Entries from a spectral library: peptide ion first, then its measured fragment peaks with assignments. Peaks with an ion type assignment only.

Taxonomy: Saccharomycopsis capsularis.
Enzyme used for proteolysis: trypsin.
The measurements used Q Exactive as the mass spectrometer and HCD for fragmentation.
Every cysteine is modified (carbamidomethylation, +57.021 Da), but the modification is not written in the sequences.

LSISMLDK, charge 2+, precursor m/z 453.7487
moz:129.101 h:74.4 ion:y1-H2O
moz:130.086 h:43.3 ion:y1-NH3
moz:147.112 h:70.7 ion:y1
moz:173.127 h:100.0 ion:a2
moz:183.112 h:16.6 ion:b2-H2O
moz:201.122 h:86.7 ion:b2
moz:262.138 h:77.7 ion:y2
moz:375.220 h:29.3 ion:y3
moz:506.261 h:23.4 ion:y4
moz:593.289 h:81.3 ion:y5
moz:706.367 h:34.8 ion:y6
Confidence: secure, 99%

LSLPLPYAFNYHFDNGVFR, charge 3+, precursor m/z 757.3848
moz:110.071 h:24.5 ion:immonium H
moz:120.081 h:44.0 ion:immonium F
moz:136.075 h:37.1 ion:immonium Y
moz:173.128 h:18.9 ion:a2
moz:175.118 h:20.8 ion:y1
moz:183.113 h:14.8 ion:b2-H2O
moz:183.149 h:100.0 ion:int LP-CO
moz:201.123 h:39.3 ion:b2
moz:211.143 h:50.6 ion:int LP
moz:233.128 h:44.8 ion:int PY-CO
moz:261.123 h:33.7 ion:int PY
moz:262.118 h:10.4 ion:int FN
moz:280.165 h:6.5 ion:int SLP-H2O
moz:296.196 h:19.5 ion:b3-H2O
moz:298.174 h:6.2 ion:int SLP
moz:305.160 h:4.8 ion:y2-NH3
moz:322.187 h:9.8 ion:y2
moz:324.228 h:4.0 ion:int LPL
moz:332.159 h:28.6 ion:int PYA
moz:393.248 h:4.6 ion:b4-H2O
moz:411.259 h:5.0 ion:b4
moz:478.274 h:4.3 ion:y4
moz:479.226 h:5.8 ion:int PYAF
moz:496.238 h:7.8 ion:y8++
moz:592.317 h:32.0 ion:y5
moz:634.791 h:4.4 ion:y10++
moz:707.344 h:16.2 ion:y6
moz:743.843 h:21.4 ion:y12++
moz:825.380 h:8.7 ion:y13++
moz:825.874 h:11.9 ion:y13++ isotope
moz:854.415 h:23.0 ion:y7
moz:864.896 h:4.0 ion:y14-H2O++
moz:865.390 h:11.2 ion:y14-NH3++
moz:873.903 h:53.7 ion:y14++
moz:874.403 h:63.9 ion:y14++ isotope
moz:930.435 h:6.8 ion:y15++
moz:991.471 h:29.6 ion:y8
moz:1154.525 h:11.7 ion:y9
moz:1268.574 h:12.1 ion:y10
moz:1269.572 h:13.6 ion:y10 isotope
moz:1486.667 h:4.1 ion:y12
Confidence: secure, 99%